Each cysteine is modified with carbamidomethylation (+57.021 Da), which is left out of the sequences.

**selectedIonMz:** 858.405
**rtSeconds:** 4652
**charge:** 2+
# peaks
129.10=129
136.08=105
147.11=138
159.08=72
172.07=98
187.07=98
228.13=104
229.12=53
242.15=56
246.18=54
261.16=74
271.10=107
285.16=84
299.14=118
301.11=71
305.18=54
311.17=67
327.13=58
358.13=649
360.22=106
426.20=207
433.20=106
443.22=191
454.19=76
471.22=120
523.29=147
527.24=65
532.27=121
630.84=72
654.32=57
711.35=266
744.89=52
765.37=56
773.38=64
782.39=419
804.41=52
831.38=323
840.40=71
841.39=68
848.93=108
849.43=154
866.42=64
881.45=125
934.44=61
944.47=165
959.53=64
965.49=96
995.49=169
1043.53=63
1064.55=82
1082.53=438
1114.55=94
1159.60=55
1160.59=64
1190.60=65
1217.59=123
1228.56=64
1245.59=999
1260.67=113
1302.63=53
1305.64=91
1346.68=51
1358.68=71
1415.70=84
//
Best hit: DANGIYSNVAGMYNVK (prob. 99%)
Modifications: none | Formula: C74H114N20O25S | Bond coverage: 14 of 15 | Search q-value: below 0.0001 | Measured neutral mass: 1714.795 Da
Fragment assignments: y1-H2O at 129.10; imm Y at 136.08; y1 at 147.11; a2 at 159.08; int(NG) at 172.07; b2 at 187.07; int(VAG) at 228.13; y2 at 246.18; int(NGI) at 285.16; b3 at 301.11; b4 at 358.13; y3 at 360.22; a5 at 443.22; b5-NH3 at 454.19; b5 at 471.22; y4 at 523.29; y5 at 654.32; y6 at 711.35; y14++ at 765.37; y7 at 782.39; y8 at 881.45; y9 at 995.49; y10 at 1082.53; y11-NH3 at 1228.56; y11 at 1245.59; y12 at 1358.68; y13 at 1415.70

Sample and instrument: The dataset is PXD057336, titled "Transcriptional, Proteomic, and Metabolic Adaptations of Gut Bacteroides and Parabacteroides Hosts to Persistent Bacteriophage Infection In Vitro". Digestion was done with trypsin. The instrument in this experiment was Orbitrap Exploris 480; ions were fragmented by HCD.